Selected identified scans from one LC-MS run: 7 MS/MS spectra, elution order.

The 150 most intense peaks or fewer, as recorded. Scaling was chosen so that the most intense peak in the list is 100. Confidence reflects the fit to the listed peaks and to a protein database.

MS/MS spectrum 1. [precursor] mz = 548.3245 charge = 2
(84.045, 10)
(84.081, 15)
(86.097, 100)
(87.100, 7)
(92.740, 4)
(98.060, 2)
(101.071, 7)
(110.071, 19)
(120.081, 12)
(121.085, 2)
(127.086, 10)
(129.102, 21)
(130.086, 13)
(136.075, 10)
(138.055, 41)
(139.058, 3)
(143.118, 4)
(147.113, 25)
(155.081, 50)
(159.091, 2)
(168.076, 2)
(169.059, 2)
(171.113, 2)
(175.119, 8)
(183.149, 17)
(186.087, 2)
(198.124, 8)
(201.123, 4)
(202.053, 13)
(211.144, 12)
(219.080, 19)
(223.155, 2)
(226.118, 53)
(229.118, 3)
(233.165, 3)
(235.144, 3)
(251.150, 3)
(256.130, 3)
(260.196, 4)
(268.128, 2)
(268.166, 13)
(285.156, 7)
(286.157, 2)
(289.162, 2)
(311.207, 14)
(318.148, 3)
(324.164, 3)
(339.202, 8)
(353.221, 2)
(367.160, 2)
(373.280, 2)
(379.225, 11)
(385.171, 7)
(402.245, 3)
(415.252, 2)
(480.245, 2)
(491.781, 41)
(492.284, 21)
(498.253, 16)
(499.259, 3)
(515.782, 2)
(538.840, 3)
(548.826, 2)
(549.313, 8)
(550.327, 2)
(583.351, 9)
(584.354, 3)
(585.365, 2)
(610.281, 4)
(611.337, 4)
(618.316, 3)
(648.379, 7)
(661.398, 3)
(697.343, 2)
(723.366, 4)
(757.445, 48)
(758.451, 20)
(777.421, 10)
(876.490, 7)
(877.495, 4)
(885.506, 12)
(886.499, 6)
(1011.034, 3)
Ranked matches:
- LPGAPGTELIK, confident, 99%
Share of listed intensity explained: 66%
Matched peaks: 147.11 [y1]; 260.20 [y2]; 373.28 [y3]; 757.45 [y7]; 379.23 [y7²⁺]; 885.51 [y9]; 491.78 [y10²⁺]; 211.14 [b2]; 268.17 [b3]; 339.20 [b4]; 723.37 [b8]; 129.10 [y1-H2O]; 130.09 [y1-NH3]; 585.37 [y5-H2O]; 183.15 [a2]; 311.21 [a4]; 127.09 [int(PG-CO)]; 155.08 [int(PG)]; 226.12 [int(PGA)]; 256.13 [int(PGT)]; 385.17 [int(PGTE)]; 498.25 [int(PGTEL)]; 611.34 [int(PGTELI)]; 84.05 [Imm-E-H2O]; 84.08 [Imm-K-NH3]; 86.10 [Imm-L/I]; 87.10 [Imm-L/I isotope]; 492.28 [y10²⁺ isotope]; 499.26 [int(PGTEL) isotope]; 758.45 [y7 isotope]

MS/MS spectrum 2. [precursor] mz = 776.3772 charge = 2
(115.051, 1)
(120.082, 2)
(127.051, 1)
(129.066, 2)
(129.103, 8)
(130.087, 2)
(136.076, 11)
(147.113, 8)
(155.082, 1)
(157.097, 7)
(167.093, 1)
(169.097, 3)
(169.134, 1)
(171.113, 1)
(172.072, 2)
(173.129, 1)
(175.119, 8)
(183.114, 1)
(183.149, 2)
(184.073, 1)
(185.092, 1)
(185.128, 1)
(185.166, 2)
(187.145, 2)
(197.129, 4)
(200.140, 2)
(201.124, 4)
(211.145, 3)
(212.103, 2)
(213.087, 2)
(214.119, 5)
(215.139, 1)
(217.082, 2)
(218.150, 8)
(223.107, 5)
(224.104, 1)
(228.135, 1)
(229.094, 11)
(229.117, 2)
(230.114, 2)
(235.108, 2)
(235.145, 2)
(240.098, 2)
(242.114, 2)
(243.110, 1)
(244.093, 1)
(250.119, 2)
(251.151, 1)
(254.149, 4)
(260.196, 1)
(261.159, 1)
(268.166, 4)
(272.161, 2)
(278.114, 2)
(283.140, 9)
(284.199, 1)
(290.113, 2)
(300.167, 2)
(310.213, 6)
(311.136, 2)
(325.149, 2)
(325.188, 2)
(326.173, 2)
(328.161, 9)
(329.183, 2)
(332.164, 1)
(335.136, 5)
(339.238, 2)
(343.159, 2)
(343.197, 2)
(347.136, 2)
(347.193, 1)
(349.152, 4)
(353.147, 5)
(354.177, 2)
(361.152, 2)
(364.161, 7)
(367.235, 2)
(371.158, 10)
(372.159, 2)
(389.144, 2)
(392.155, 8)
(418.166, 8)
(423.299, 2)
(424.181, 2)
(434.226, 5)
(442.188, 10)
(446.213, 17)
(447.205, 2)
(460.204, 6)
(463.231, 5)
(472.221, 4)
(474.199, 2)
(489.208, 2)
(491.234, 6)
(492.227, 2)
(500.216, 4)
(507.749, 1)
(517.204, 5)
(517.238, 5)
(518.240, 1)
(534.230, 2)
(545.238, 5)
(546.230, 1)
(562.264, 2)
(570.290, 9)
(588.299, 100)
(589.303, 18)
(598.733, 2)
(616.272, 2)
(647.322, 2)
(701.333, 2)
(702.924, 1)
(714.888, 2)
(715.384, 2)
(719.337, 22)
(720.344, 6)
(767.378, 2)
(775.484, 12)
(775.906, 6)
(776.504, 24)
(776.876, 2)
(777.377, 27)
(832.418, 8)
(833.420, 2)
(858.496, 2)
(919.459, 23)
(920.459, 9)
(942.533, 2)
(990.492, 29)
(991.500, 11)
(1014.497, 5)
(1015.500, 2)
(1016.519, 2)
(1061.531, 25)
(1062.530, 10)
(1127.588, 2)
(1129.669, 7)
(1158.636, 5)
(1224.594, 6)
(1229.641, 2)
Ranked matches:
- VGGNYAASLMP(+15.99)GAEAK, confident, 98%
Share of listed intensity explained: 58%
Matched peaks: 147.11 [y1]; 218.15 [y2]; 347.19 [y3]; 588.30 [y6]; 719.34 [y7]; 832.42 [y8]; 919.46 [y9]; 990.49 [y10]; 1061.53 [y11]; 1224.59 [y12]; 157.10 [b2]; 214.12 [b3]; 328.16 [b4]; 562.26 [b6]; 130.09 [y1-NH3]; 200.14 [y2-H2O]; 201.12 [y2-NH3]; 329.18 [y3-H2O]; 570.29 [y6-H2O]; 701.33 [y7-H2O]; 311.14 [b4-NH3]; 474.20 [b5-NH3]; 545.24 [b6-NH3]; 616.27 [b7-NH3]; 129.10 [a2]; 300.17 [a4]; 767.38 [parent-H2O²⁺]; 115.05 [int(GG)]; 129.07 [int(GA)]; 172.07 [int(GN)]; 212.10 [int(AAS-H2O)]; 229.09 [int(GGN)]; 230.11 [int(AAS)]; 235.11 [int(YA)]; 242.11 [int(P(+15.99)GA)]; 250.12 [int(NY-CO)]; 254.15 [int(ASL-H2O)]; 272.16 [int(ASL)]; 278.11 [int(NY)]; 332.16 [int(SLM)]; 335.14 [int(GNY)]; 343.20 [int(AASL)]; 349.15 [int(NYA)]; 371.16 [int(P(+15.99)GAE)]; 392.16 [int(GGNY)]; 136.08 [Imm-Y]; 372.16 [int(P(+15.99)GAE) isotope]; 589.30 [y6 isotope]; 720.34 [y7 isotope]; 833.42 [y8 isotope]; 920.46 [y9 isotope]; 991.50 [y10 isotope]; 1062.53 [y11 isotope]

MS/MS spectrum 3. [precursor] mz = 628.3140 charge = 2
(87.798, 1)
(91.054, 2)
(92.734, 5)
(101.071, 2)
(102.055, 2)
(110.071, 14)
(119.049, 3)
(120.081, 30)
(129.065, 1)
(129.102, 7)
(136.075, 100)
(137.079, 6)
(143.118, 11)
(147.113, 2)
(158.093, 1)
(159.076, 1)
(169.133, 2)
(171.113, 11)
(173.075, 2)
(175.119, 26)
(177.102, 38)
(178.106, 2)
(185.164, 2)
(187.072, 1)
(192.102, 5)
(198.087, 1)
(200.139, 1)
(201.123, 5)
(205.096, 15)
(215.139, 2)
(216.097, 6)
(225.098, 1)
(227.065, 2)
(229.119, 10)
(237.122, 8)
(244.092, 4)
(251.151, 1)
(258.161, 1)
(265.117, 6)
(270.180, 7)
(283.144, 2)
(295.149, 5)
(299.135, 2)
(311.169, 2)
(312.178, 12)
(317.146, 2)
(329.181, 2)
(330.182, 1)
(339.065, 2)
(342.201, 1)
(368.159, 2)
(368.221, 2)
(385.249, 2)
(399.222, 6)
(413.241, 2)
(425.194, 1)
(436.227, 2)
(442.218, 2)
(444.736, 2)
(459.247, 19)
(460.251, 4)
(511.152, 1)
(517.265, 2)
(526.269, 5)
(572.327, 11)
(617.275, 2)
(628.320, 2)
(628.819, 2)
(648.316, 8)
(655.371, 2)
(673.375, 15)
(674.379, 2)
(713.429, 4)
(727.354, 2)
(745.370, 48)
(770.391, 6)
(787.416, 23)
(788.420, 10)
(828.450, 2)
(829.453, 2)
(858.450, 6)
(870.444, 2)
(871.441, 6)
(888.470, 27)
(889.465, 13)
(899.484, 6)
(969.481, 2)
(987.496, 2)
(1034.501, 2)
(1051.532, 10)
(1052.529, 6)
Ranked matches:
- GFYTNTIFHR, confident, 99%
Share of listed intensity explained: 67%
Matched peaks: 175.12 [y1]; 312.18 [y2]; 459.25 [y3]; 572.33 [y4]; 673.38 [y5]; 787.42 [y6]; 888.47 [y7]; 444.74 [y7²⁺]; 1051.53 [y8]; 526.27 [y8²⁺]; 205.10 [b2]; 368.16 [b3]; 158.09 [y1-NH3]; 295.15 [y2-NH3]; 442.22 [y3-NH3]; 655.37 [y5-H2O]; 770.39 [y6-NH3]; 870.44 [y7-H2O]; 871.44 [y7-NH3]; 436.23 [y7-NH3²⁺]; 1034.50 [y8-NH3]; 517.27 [y8-H2O²⁺]; 177.10 [a2]; 198.09 [int(TN-H2O)]; 215.14 [int(TI)]; 216.10 [int(TN)]; 237.12 [int(YT-CO)]; 265.12 [int(YT)]; 299.14 [int(TNT-H2O)]; 311.17 [int(NTI-H2O)]; 317.15 [int(TNT)]; 329.18 [int(NTI)]; 110.07 [Imm-H]; 120.08 [Imm-F]; 136.08 [Imm-Y]; 137.08 [Imm-Y isotope]; 178.11 [a2 isotope]; 460.25 [y3 isotope]; 674.38 [y5 isotope]; 788.42 [y6 isotope]; 1052.53 [y8 isotope]
Apparently also in the isolation window: GLVELPPETSSK [z=2] - 147.11 [y1]; 171.11 [b2]; 270.18 [b3]; 399.22 [b4]; 648.32 [y6]; 745.37 [y7]; 858.45 [y8]; 987.50 [y9]

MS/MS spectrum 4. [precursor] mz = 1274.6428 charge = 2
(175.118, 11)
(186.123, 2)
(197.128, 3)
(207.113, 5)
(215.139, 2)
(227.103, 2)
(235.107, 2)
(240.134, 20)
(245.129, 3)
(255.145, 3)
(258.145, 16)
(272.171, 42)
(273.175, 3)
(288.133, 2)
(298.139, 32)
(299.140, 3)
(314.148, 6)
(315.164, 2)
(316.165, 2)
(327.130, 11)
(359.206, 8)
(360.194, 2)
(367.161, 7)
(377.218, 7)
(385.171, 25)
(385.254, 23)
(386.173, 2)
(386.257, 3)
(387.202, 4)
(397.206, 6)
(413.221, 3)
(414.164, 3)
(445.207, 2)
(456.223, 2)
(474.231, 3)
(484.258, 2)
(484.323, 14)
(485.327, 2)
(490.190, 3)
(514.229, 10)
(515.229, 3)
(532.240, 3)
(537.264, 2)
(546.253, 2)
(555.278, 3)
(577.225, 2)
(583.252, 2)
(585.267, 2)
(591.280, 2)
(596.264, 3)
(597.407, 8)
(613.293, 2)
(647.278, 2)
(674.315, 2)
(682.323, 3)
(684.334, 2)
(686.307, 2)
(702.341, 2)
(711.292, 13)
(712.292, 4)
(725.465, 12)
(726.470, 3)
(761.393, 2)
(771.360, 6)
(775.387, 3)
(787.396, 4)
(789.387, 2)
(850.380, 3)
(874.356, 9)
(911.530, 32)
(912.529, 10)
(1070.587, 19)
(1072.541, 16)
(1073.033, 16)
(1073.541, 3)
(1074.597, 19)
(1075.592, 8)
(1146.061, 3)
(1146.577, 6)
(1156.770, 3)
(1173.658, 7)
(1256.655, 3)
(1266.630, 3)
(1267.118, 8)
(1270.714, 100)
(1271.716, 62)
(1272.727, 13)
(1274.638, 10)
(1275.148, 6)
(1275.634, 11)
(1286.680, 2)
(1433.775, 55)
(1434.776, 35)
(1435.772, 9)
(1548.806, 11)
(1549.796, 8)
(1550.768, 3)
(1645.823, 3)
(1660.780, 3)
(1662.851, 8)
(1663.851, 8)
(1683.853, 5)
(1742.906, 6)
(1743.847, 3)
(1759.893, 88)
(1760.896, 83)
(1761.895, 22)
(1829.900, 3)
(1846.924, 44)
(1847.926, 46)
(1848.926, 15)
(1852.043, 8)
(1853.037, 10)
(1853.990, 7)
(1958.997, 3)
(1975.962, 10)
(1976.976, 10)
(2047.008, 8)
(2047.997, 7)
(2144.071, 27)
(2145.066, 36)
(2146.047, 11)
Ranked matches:
- VASFPAESPNDYPVYGEQIVLPR, confident, 99%
Share of listed intensity explained: 80%
Matched peaks: 175.12 [y1]; 272.17 [y2]; 385.25 [y3]; 484.32 [y4]; 597.41 [y5]; 725.47 [y6]; 911.53 [y8]; 1074.60 [y9]; 1173.66 [y10]; 1270.71 [y11]; 1433.78 [y12]; 1548.81 [y13]; 1662.85 [y14]; 1759.89 [y15]; 1846.92 [y16]; 1975.96 [y17]; 2047.01 [y18]; 2144.07 [y19]; 1072.54 [y19²⁺]; 1146.06 [y20²⁺]; 258.15 [b3]; 702.34 [b7]; 255.15 [y2-NH3]; 1645.82 [y14-NH3]; 1829.90 [y16-NH3]; 240.13 [b3-H2O]; 387.20 [b4-H2O]; 484.26 [b5-H2O]; 684.33 [b7-H2O]; 771.36 [b8-H2O]; 1274.64 [parent²⁺]; 197.13 [int(PV)]; 207.11 [int(SF-CO)]; 235.11 [int(SF)]; 245.13 [int(FP)]; 298.14 [int(PAE)]; 316.17 [int(FPA)]; 327.13 [int(PND)]; 385.17 [int(PAES)]; 414.16 [int(SPND)]; 445.21 [int(FPAE)]; 490.19 [int(PNDY)]; 546.25 [int(PVYGE)]; 596.26 [int(PAESPN)]; 674.32 [int(PVYGEQ)]; 273.18 [y2 isotope]; 299.14 [int(PAE) isotope]; 386.17 [int(PAES) isotope]; 386.26 [y3 isotope]; 485.33 [y4 isotope]; 726.47 [y6 isotope]; 912.53 [y8 isotope]; 1075.59 [y9 isotope]; 1271.72 [y11 isotope]; 1272.73 [y11 2nd isotope]; 1275.15 [parent²⁺ isotope]; 1434.78 [y12 isotope]; 1435.77 [y12 2nd isotope]; 1663.85 [y14 isotope]; 1760.90 [y15 isotope]; 1761.90 [y15 2nd isotope]; 1847.93 [y16 isotope]; 1848.93 [y16 2nd isotope]; 1976.98 [y17 isotope]; 2048.00 [y18 isotope]; 2145.07 [y19 isotope]

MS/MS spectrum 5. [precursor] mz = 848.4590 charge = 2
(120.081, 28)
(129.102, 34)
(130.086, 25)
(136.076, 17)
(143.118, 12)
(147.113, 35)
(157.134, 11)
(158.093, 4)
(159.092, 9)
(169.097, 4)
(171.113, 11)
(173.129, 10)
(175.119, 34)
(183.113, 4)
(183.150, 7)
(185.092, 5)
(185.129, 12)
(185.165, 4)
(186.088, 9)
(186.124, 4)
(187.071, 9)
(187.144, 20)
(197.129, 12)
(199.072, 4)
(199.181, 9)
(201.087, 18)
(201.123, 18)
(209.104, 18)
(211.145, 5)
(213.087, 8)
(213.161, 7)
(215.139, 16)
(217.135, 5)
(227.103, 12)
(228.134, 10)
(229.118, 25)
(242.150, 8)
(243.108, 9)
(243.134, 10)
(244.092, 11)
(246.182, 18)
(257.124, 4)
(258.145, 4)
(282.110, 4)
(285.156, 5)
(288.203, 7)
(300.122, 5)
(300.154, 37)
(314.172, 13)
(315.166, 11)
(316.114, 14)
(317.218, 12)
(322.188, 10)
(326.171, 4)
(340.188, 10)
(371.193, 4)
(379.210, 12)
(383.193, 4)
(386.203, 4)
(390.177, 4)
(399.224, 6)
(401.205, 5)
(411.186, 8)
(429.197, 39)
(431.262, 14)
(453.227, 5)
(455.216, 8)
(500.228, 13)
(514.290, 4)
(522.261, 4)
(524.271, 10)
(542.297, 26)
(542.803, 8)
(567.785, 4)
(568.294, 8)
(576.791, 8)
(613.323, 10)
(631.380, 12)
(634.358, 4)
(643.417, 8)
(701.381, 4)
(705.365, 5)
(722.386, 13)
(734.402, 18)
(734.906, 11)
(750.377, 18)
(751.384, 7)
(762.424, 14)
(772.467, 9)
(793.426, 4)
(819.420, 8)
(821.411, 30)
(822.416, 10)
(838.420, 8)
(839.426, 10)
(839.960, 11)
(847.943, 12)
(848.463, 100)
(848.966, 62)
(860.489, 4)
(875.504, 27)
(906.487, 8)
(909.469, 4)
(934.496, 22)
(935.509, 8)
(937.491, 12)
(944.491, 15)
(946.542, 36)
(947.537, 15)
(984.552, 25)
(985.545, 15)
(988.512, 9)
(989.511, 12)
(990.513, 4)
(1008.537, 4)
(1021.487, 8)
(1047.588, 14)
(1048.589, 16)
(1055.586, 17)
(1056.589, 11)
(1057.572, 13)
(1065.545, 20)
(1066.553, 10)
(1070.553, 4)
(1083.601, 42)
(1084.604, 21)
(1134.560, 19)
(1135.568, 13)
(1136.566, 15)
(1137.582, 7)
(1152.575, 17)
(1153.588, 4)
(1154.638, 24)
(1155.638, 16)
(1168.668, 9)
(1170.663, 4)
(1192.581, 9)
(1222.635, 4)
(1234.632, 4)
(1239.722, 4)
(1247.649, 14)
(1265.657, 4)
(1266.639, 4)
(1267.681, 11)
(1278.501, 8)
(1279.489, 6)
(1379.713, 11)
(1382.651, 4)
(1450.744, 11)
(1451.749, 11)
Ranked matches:
- LDAELAHALMSINAVK, confident, 99%
Share of listed intensity explained: 63%
Matched peaks: 147.11 [y1]; 246.18 [y2]; 317.22 [y3]; 431.26 [y4]; 631.38 [y6]; 762.42 [y7]; 875.50 [y8]; 946.54 [y9]; 1083.60 [y10]; 542.30 [y10²⁺]; 1154.64 [y11]; 634.36 [y12²⁺]; 734.40 [y14²⁺]; 229.12 [b2]; 300.15 [b3]; 429.20 [b4]; 613.32 [b6]; 750.38 [b7]; 821.41 [b8]; 934.50 [b9]; 1065.55 [b10]; 1152.58 [b11]; 576.79 [b11²⁺]; 1265.66 [b12]; 1379.71 [b13]; 1450.74 [b14]; 129.10 [y1-H2O]; 130.09 [y1-NH3]; 411.19 [b4-H2O]; 524.27 [b5-H2O]; 1134.56 [b11-H2O]; 567.79 [b11-H2O²⁺]; 1247.65 [b12-H2O]; 201.12 [a2]; 401.21 [a4]; 722.39 [a7]; 793.43 [a8]; 839.96 [parent-NH3²⁺]; 848.46 [parent²⁺]; 143.12 [int(AV-CO)]; 157.13 [int(LA-CO)]; 158.09 [int(NA-CO)]; 171.11 [int(AV)]; 185.13 [int(LA)]; 186.09 [int(NA)]; 187.07 [int(DA)]; 201.09 [int(AE)]; 209.10 [int(AH)]; 215.14 [int(EL-CO)]; 228.13 [int(IN)]; 243.13 [int(EL)]; 285.16 [int(NAV)]; 314.17 [int(AEL)]; 315.17 [int(SIN)]; 316.11 [int(DAE)]; 322.19 [int(LAH)]; 386.20 [int(SINA)]; 453.23 [int(HALM)]; 542.80 [y10²⁺ isotope]; 734.91 [y14²⁺ isotope]; 751.38 [b7 isotope]; 822.42 [b8 isotope]; 848.97 [parent²⁺ isotope]; 1066.55 [b10 isotope]; 1084.60 [y10 isotope]; 1135.57 [b11-H2O isotope]; 1136.57 [b11-H2O 2nd isotope]; 1153.59 [b11 isotope]; 1155.64 [y11 isotope]; 1451.75 [b14 isotope]

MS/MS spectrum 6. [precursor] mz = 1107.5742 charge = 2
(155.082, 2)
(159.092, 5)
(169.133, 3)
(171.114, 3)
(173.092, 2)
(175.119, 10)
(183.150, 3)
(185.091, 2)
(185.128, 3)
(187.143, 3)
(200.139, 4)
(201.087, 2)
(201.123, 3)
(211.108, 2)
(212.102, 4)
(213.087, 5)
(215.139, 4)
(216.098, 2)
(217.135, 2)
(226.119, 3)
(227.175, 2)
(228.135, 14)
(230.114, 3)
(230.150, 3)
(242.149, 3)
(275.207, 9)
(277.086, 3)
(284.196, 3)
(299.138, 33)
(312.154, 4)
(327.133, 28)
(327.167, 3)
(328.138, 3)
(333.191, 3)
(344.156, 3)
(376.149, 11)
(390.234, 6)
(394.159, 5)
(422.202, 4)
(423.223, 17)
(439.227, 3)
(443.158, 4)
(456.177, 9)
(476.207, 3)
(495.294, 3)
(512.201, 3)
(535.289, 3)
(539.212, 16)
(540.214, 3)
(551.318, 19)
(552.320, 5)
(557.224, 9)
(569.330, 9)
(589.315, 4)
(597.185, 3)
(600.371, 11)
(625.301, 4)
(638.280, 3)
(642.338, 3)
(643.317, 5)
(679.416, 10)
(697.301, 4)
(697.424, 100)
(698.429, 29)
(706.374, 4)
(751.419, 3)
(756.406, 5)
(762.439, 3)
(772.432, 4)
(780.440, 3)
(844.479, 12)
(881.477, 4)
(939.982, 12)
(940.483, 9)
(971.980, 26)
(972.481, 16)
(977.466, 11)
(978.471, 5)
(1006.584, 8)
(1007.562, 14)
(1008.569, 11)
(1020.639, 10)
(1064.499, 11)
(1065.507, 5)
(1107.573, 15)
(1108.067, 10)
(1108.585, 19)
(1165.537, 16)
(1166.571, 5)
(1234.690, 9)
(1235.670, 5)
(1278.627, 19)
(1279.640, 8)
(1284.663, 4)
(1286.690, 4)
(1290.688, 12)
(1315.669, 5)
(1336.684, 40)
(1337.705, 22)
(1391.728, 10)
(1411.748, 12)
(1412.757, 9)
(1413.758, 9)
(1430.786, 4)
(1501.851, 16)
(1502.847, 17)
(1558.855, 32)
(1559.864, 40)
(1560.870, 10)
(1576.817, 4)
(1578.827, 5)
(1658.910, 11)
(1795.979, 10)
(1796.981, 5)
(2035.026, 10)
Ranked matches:
- YYETVGPGLNIYFPPIDKK, confident, 99%
Share of listed intensity explained: 48%
Matched peaks: 275.21 [y2]; 390.23 [y3]; 600.37 [y5]; 697.42 [y6]; 1007.56 [y8]; 1234.69 [y10]; 1501.85 [y13]; 751.42 [y13²⁺]; 1558.86 [y14]; 327.13 [b2]; 456.18 [b3]; 557.22 [b4]; 679.42 [y6-H2O]; 539.21 [b4-H2O]; 638.28 [b5-H2O]; 299.14 [a2]; 1107.57 [parent²⁺]; 212.10 [int(GPG)]; 376.15 [int(YET-H2O)]; 394.16 [int(YET)]; 423.22 [int(PPID)]; 495.29 [int(PGLNI)]; 551.32 [int(PPIDK)]; 328.14 [b2 isotope]; 540.21 [b4-H2O isotope]; 552.32 [int(PPIDK) isotope]; 698.43 [y6 isotope]; 1008.57 [y8 isotope]; 1108.07 [parent²⁺ isotope]; 1502.85 [y13 isotope]; 1559.86 [y14 isotope]; 1560.87 [y14 2nd isotope]

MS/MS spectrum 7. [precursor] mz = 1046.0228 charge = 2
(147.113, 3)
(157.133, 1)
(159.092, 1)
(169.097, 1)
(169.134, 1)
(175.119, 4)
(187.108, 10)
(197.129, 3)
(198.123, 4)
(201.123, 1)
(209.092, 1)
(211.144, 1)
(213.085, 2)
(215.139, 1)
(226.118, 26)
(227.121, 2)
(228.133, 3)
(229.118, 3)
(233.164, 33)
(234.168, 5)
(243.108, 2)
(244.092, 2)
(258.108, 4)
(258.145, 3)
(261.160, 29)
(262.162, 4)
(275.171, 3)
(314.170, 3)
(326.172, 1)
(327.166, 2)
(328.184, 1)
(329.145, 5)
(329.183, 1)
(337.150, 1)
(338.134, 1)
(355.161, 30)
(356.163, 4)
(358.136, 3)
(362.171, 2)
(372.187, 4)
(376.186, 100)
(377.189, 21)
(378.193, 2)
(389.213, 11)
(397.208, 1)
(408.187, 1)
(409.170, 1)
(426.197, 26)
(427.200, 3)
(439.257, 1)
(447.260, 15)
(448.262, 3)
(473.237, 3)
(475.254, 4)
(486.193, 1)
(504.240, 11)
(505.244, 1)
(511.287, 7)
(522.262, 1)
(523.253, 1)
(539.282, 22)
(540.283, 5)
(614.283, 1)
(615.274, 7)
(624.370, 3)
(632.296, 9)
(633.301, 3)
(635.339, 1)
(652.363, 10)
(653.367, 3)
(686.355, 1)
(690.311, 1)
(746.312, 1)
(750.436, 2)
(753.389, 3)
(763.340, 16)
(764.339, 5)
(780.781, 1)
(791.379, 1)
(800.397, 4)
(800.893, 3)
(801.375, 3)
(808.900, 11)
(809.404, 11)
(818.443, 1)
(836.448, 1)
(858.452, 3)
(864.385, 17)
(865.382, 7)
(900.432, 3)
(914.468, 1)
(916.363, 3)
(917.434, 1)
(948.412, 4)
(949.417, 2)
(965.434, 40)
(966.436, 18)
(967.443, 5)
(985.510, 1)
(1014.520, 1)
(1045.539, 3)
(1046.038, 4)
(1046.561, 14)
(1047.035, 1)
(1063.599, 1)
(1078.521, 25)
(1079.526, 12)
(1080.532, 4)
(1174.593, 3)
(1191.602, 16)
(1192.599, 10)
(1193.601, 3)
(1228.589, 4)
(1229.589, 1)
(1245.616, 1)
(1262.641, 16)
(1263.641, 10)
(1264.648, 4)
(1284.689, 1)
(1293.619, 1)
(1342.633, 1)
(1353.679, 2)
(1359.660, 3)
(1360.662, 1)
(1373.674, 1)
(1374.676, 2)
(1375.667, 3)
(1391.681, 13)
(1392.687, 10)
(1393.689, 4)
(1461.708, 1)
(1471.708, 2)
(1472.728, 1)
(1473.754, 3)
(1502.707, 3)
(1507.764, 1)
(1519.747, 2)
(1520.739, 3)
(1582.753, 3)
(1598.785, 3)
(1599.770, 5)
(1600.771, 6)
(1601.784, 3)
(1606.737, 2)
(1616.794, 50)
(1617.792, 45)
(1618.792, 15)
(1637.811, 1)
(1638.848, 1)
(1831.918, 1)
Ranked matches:
- FLDVPQEALITTMQDNQK, confident, 99%
Share of listed intensity explained: 84%
Matched peaks: 147.11 [y1]; 275.17 [y2]; 389.21 [y3]; 504.24 [y4]; 632.30 [y5]; 763.34 [y6]; 864.39 [y7]; 965.43 [y8]; 1078.52 [y9]; 1191.60 [y10]; 1262.64 [y11]; 1391.68 [y12]; 1519.75 [y13]; 1616.79 [y14]; 808.90 [y14²⁺]; 261.16 [b2]; 376.19 [b3]; 475.25 [b4]; 258.15 [y2-NH3]; 372.19 [y3-NH3]; 614.28 [y5-H2O]; 615.27 [y5-NH3]; 746.31 [y6-NH3]; 948.41 [y8-NH3]; 1245.62 [y11-NH3]; 1373.67 [y12-H2O]; 1502.71 [y13-NH3]; 1598.79 [y14-H2O]; 1599.77 [y14-NH3]; 233.16 [a2]; 447.26 [a4]; 169.13 [int(VP-CO)]; 197.13 [int(VP)]; 198.12 [int(PQ-CO)]; 201.12 [int(LD-CO)]; 215.14 [int(IT)]; 226.12 [int(PQ)]; 229.12 [int(LD)]; 243.11 [int(NQ)]; 244.09 [int(QD)]; 258.11 [int(QE)]; 314.17 [int(EAL)]; 328.18 [int(LDV)]; 329.15 [int(QEA)]; 337.15 [int(PQE-H2O)]; 355.16 [int(PQE)]; 358.14 [int(QDN)]; 426.20 [int(PQEA)]; 486.19 [int(QDNQ)]; 539.28 [int(PQEAL)]; 652.36 [int(PQEALI)]; 227.12 [int(PQ) isotope]; 234.17 [a2 isotope]; 262.16 [b2 isotope]; 356.16 [int(PQE) isotope]; 377.19 [b3 isotope]; 378.19 [b3 2nd isotope]; 427.20 [int(PQEA) isotope]; 448.26 [a4 isotope]; 505.24 [y4 isotope]; 540.28 [int(PQEAL) isotope]; 633.30 [y5 isotope]; 653.37 [int(PQEALI) isotope]; 764.34 [y6 isotope]; 809.40 [y14²⁺ isotope]; 865.38 [y7 isotope]; 949.42 [y8-NH3 isotope]; 966.44 [y8 isotope]; 967.44 [y8 2nd isotope]; 1079.53 [y9 isotope]; 1080.53 [y9 2nd isotope]; 1192.60 [y10 isotope]; 1193.60 [y10 2nd isotope]; 1263.64 [y11 isotope]; 1264.65 [y11 2nd isotope]; 1374.68 [y12-H2O isotope]; 1392.69 [y12 isotope]; 1393.69 [y12 2nd isotope]; 1520.74 [y13 isotope]; 1600.77 [y14-NH3 isotope]; 1601.78 [y14-NH3 2nd isotope]; 1617.79 [y14 isotope]; 1618.79 [y14 2nd isotope]

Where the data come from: Enzyme used for proteolysis: trypsin. Run on Q Exactive.